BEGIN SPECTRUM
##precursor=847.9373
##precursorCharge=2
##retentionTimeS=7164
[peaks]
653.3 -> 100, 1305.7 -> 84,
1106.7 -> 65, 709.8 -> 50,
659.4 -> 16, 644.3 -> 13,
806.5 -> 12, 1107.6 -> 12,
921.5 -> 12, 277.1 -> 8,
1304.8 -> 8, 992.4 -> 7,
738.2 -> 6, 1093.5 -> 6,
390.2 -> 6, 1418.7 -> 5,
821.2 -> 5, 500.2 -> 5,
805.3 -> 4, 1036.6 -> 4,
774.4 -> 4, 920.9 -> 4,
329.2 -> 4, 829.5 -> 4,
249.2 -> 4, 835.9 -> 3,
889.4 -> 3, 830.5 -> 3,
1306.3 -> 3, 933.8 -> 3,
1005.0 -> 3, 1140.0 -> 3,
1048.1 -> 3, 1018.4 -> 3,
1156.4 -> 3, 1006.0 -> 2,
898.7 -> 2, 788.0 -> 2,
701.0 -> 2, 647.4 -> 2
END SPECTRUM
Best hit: YIIPDTADFPYTIR[Label:13C(6)15N(4)] [firm]
Modifications: a heavy SILAC label on R14; Calculated mass: 1693.8591 Da; From protein: Polyribonucleotide nucleotidyltransferase (pnp, A6QGH3); Protein's organism: Staphylococcus aureus; Measured neutral mass: 1693.860 Da; Residues the ladder does not order: Y1-I2, P4-D5, P10-R14
Explained peaks: {"659.4": "y5", "806.5": "y6", "921.5": "y7", "992.4": "y8", "1093.5": "y9", "1305.7": "y11", "653.3": "y11^2", "1418.7": "y12", "709.8": "y12^2", "277.1": "b2", "390.2": "b3", "774.4": "b7", "889.4": "b8", "1036.6": "b9", "644.3": "y11-18^2", "701.0": "y12-18^2", "1018.4": "b9-18", "249.2": "a2"}

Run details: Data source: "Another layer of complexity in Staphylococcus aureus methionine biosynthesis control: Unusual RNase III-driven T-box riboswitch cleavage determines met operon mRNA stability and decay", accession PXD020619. Species: Staphylococcus aureus subsp. aureus str. Newman. Peptides were produced with trypsin as the protease. Fragmentation used: CID. Low-resolution MS/MS; allow 0.5 m/z on fragment masses.